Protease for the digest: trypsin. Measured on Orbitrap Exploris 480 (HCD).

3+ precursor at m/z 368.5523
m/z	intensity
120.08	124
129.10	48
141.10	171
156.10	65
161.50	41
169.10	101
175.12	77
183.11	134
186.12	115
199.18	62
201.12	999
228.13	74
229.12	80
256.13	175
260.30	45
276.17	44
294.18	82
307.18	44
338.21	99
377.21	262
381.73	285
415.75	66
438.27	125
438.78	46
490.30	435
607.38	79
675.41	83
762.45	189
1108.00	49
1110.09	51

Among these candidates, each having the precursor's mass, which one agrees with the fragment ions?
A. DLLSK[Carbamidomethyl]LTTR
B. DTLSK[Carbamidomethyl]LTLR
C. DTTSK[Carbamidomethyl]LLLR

Answer: A

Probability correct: 0.90
Peak identities:
y1 175.12
a2 201.12
b2 229.12
y2 276.17
y5²⁺ 338.21
y3 377.21
y6²⁺ 381.73
y7²⁺ 438.27
y4 490.30
y5 675.41
y6 762.45